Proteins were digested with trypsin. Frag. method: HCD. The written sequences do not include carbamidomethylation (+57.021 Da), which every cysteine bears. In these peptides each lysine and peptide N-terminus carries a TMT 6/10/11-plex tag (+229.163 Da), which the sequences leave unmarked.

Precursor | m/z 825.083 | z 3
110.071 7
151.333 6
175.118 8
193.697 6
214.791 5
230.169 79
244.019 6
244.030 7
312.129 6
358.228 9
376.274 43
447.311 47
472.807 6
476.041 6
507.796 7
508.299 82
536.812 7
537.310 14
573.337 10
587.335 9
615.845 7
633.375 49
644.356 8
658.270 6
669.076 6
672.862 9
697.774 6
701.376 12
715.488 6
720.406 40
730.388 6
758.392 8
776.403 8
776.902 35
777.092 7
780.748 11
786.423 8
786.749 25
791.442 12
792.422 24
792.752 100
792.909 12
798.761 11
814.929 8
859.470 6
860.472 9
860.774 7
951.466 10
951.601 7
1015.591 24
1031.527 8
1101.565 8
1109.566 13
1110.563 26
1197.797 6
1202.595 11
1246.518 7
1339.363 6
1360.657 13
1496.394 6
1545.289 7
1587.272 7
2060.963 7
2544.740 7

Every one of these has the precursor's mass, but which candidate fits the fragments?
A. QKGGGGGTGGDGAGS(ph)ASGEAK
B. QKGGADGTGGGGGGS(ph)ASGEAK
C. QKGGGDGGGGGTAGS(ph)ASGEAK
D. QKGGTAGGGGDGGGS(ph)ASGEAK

It is B, QKGGADGTGGGGGGS(ph)ASGEAK.

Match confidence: firm, 99%
Explained peaks: whole tag 230.17 | b1 358.23 | y1 376.27 | y2 447.31 | b6++ 508.30 | b7++ 536.81 | b8++ 587.34 | b9++ 615.85 | y4 633.38 | b10++ 644.36 | b11++ 672.86 | b12++ 701.38 | b2 715.49 | y5 720.41 | b14++ 758.39 | y6 791.44 | parent-H3PO4+++ 792.42 | b15-H3PO4++ 792.91 | y7-H3PO4 860.47 | b6 1015.59 | y10-H3PO4 1031.53 | y13-H3PO4 1202.60 | y15-H3PO4 1360.66